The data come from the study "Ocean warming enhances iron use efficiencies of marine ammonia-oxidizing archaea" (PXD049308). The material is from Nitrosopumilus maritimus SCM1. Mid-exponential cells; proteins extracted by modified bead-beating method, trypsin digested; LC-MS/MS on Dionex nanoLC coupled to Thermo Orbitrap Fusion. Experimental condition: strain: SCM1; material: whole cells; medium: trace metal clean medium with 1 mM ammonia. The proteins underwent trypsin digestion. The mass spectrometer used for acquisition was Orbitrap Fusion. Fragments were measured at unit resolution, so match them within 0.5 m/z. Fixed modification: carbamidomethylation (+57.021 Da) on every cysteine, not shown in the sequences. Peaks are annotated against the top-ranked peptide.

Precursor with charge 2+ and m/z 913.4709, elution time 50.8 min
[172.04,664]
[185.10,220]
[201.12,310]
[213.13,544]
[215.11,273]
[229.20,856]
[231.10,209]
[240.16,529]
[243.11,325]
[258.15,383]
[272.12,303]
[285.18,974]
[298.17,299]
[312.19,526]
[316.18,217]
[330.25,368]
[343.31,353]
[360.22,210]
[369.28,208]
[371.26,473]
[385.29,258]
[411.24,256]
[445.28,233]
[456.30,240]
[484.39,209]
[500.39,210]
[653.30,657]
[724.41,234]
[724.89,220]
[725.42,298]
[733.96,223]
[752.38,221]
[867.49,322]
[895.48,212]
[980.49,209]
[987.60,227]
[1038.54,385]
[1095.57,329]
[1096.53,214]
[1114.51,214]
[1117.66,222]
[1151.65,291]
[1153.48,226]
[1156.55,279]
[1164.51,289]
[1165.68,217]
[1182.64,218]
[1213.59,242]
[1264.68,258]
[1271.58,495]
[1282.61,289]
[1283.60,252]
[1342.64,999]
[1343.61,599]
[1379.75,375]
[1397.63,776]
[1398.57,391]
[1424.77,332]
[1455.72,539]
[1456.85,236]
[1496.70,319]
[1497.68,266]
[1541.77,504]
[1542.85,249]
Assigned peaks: 360.22 y3 +LEV, 1541.77 y14, 172.04 b2 +NG, 285.18 b3 +I, 1038.54 b10, 1151.65 b11 +I, 1264.68 b12 +L, 1379.75 b13 +D, 733.96 b14(2+) +S, 1542.85 y14 isotope
Proposed peptide: NGISNTNISHILDSLEV
Estimated confidence: 90%
Could also be: none in contention
PTMs: none | Chemical formula: C77H128N22O29 | Calculated monoisotopic mass: 1824.9218 Da | Mass error: +3.0 ppm | Intensity explained: 18% | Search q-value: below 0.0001 | Source protein: Pyruvate ferredoxin/flavodoxin oxidoreductase, beta subunit (Nmar_0414, A9A5B1) | Residues: 304-320 | Organism: Nitrosopumilus maritimus